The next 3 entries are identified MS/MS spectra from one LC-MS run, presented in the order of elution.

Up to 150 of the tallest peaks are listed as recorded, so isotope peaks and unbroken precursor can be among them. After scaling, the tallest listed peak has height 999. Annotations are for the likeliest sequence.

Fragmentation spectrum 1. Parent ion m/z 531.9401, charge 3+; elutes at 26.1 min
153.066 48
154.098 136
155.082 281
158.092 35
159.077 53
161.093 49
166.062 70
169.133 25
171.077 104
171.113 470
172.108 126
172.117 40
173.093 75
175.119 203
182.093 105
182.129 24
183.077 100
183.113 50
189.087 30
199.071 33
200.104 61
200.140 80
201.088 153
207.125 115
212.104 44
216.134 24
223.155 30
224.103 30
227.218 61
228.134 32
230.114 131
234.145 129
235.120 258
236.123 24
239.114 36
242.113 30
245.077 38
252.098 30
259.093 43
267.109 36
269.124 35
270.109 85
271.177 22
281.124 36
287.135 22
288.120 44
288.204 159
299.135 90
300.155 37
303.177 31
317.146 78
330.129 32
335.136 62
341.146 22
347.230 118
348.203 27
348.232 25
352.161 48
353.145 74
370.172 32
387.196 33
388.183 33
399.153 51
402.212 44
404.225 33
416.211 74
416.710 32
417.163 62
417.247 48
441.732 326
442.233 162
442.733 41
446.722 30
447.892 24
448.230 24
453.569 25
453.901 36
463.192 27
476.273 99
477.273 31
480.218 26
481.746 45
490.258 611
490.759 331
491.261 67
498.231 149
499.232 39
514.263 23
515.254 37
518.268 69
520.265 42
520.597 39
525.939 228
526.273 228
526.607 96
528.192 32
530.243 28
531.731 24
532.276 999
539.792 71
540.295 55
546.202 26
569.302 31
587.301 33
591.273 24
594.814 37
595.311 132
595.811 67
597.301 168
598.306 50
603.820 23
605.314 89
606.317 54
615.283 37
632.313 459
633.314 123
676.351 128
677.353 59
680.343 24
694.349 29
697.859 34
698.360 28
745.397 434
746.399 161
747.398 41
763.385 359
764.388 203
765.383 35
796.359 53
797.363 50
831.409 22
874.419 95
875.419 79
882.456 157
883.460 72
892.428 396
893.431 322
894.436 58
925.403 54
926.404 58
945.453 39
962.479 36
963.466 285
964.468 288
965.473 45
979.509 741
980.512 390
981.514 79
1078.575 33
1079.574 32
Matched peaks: 175.12 [y1 +R], 303.18 [y2 +Q], 404.23 [y3 +T], 518.27 [y4 +N], 632.31 [y5 +N], 745.40 [y6 +I], 882.46 [y7 +H], 441.73 [y7²⁺], 979.51 [y8 +P], 490.26 [y8²⁺], 1078.58 [y9 +V], 539.79 [y9²⁺], 603.82 [y10²⁺ +Q], 697.86 [y12²⁺ +ST], 200.10 [b2 +QA], 287.14 [b3 +S], 388.18 [b4 +T], 158.09 [y1-NH3], 387.20 [y3-NH3], 615.28 [y5-NH3], 962.48 [y8-NH3], 481.75 [y8-NH3²⁺], 594.81 [y10-H2O²⁺], 595.31 [y10-NH3²⁺], 182.09 [b2-H2O], 183.08 [b2-NH3], 269.12 [b3-H2O], 270.11 [b3-NH3], 370.17 [b4-H2O], 498.23 [b5-H2O], 597.30 [b6-H2O], 694.35 [b7-H2O], 831.41 [b8-H2O], 416.21 [b8-H2O²⁺], 172.11 [a2], 525.94 [p-H2O³⁺], 159.08 [internal AS], 161.09 [internal ST-CO], 171.08 [internal ST-H2O], 189.09 [internal ST], 200.14 [internal QV-CO], 207.13 [internal PH-CO], 212.10 [internal TQ-H2O], 228.13 [internal QV], 230.11 [internal TQ], 235.12 [internal PH], 299.14 [internal STQ-H2O], 317.15 [internal STQ], 348.20 [internal PHI], 236.12 [internal PH+i], 416.71 [b8-H2O²⁺+i], 442.23 [y7²⁺+i], 442.73 [y7²⁺+2i], 490.76 [y8²⁺+i], 491.26 [y8²⁺+2i], 499.23 [b5-H2O+i], 526.27 [p-H2O³⁺+i], 526.61 [p-H2O³⁺+2i], 540.30 [y9²⁺+i], 595.81 [y10-NH3²⁺+i], 598.31 [b6-H2O+i], 633.31 [y5+i], 698.36 [y12²⁺+i], 746.40 [y6+i], 747.40 [y6+2i], 883.46 [y7+i], 980.51 [y8+i], 981.51 [y8+2i], 1079.57 [y9+i]
Top candidate: QASTQVPHINNTQR, probability 99%
Bonds covered: 12 of 13; Taxon: Danio rerio; Stretches of unproven order: Q1-A2
Another precursor seems to contribute: VAESAEELSK, 2+, precursor 531.77. Ions: 171.11 [b2], 234.15 [y2], 300.16 [b3], 347.23 [y3], 476.27 [y4], 605.31 [y5], 676.35 [y6], 763.39 [y7], 892.43 [y8], 963.47 [y9]

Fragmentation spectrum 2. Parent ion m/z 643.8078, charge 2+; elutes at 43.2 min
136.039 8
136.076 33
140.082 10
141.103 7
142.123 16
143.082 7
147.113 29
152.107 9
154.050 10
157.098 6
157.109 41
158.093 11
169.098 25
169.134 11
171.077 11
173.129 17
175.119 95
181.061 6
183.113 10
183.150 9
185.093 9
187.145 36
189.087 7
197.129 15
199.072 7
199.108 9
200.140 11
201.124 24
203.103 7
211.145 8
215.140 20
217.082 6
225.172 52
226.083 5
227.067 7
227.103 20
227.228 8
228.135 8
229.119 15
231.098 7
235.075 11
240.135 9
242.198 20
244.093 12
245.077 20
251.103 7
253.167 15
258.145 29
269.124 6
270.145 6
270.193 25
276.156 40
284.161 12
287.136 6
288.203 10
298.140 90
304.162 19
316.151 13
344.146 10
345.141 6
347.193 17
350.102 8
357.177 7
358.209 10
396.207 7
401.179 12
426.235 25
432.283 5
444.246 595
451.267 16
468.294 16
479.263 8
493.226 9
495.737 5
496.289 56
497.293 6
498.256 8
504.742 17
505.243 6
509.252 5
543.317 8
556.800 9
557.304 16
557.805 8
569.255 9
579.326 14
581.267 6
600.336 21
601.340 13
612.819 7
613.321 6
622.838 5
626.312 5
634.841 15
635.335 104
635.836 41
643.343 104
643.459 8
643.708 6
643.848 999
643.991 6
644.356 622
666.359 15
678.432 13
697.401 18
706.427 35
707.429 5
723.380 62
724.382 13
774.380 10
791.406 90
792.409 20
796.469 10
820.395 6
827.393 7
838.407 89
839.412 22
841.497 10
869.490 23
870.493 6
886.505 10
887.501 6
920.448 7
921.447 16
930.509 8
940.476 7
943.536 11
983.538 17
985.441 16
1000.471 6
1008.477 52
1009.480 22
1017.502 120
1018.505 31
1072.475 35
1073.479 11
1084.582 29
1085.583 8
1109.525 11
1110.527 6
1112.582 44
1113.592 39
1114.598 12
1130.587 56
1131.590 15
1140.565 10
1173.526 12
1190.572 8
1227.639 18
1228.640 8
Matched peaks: 175.12 [y1 +R], 288.20 [y2 +I], 451.27 [y3 +Y], 579.33 [y4 +Q], 666.36 [y5 +S], 723.38 [y6 +G], 838.41 [y7 +D], 985.44 [y8 +M[Oxidation]], 493.23 [y8²⁺], 1072.48 [y9 +S], 1173.53 [y10 +T], 215.14 [b2 +LT], 157.11 [y1-H2O], 158.09 [y1-NH3], 820.40 [y7-H2O], 921.45 [y8-CH4SO], 1008.48 [y9-CH4SO], 1109.53 [y10-CH4SO], 197.13 [b2-H2O], 284.16 [b3-H2O], 187.15 [a2], 136.08 [immonium Y], 724.38 [y6+i], 839.41 [y7+i], 1009.48 [y9-CH4SO+i], 1073.48 [y9+i], 1110.53 [y10-CH4SO+i]
Top candidate: LTSM[Oxidation]DGSQYIR, probability 99%
Bonds covered: 10 of 10; Taxon: Danio rerio; Stretches of unproven order: none
Another precursor seems to contribute: RLPEPLYNER, 2+, precursor 643.85. Ions: 270.19 [b2], 304.16 [y2], 496.29 [b4], 581.27 [y4], 706.43 [b6], 791.41 [y6], 869.49 [b7], 920.45 [y7], 983.54 [b8], 1017.50 [y8], 1112.58 [b9], 1130.59 [y9]

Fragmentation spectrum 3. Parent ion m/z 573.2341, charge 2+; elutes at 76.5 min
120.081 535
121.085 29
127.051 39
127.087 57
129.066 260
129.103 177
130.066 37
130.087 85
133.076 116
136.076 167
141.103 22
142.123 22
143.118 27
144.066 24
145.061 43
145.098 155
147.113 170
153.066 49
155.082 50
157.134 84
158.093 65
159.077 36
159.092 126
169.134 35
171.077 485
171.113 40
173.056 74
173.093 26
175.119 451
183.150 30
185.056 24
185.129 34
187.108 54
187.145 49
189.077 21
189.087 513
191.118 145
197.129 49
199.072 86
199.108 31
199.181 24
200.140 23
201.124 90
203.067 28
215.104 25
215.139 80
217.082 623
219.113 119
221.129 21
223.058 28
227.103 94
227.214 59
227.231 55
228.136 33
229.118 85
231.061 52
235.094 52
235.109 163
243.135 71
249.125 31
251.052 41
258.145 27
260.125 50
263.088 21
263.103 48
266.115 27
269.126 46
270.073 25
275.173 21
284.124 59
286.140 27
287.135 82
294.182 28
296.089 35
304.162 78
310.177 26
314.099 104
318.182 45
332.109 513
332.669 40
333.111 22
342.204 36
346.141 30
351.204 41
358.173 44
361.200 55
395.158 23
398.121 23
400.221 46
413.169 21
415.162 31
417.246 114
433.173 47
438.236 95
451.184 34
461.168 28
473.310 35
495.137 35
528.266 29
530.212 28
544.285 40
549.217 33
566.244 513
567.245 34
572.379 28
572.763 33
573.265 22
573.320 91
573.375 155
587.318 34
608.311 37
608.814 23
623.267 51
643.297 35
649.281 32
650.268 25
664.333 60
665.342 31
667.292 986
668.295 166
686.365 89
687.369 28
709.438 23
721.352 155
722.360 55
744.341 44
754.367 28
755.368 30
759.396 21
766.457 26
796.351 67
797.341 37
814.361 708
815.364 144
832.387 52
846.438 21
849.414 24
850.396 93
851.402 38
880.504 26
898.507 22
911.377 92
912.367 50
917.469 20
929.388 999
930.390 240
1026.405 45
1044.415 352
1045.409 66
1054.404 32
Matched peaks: 175.12 [y1 +R], 304.16 [y2 +E], 417.25 [y3 +L], 566.24 [y4 +C[+45.9877]], 667.29 [y5 +T], 814.36 [y6 +F], 929.39 [y7 +D], 1044.42 [y8 +D], 217.08 [b2 +TD], 332.11 [b3 +D], 158.09 [y1-NH3], 287.14 [y2-NH3], 400.22 [y3-NH3], 549.22 [y4-NH3], 649.28 [y5-H2O], 650.27 [y5-NH3], 796.35 [y6-H2O], 797.34 [y6-NH3], 911.38 [y7-H2O], 912.37 [y7-NH3], 1026.41 [y8-H2O], 199.07 [b2-H2O], 314.10 [b3-H2O], 461.17 [b4-H2O], 189.09 [a2], 203.07 [internal DD-CO], 215.14 [internal LE-CO], 221.13 [internal FT-CO], 223.06 [internal TC[+45.9877]-CO], 231.06 [internal DD], 235.09 [internal C[+45.9877]L-CO], 235.11 [internal DF-CO], 243.14 [internal LE], 249.13 [internal FT], 251.05 [internal TC[+45.9877]], 263.09 [internal C[+45.9877]L], 263.10 [internal DF], 398.12 [internal FTC[+45.9877]], 120.08 [immonium F], 121.09 [immonium F+i], 333.11 [b3+i], 567.25 [y4+i], 668.30 [y5+i], 815.36 [y6+i], 930.39 [y7+i]
Top candidate: TDDFTC[+45.9877]LER, probability 90%
Taxon: Danio rerio

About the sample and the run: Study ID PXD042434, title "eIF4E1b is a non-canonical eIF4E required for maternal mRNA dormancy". Organism of origin: Danio rerio. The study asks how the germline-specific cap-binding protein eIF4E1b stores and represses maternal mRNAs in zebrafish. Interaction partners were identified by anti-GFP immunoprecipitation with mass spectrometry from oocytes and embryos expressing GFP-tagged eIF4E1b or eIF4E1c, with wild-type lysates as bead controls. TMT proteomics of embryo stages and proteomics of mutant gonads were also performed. The protein sample was treated with trypsin for digestion. The experiment used HCD for fragmentation.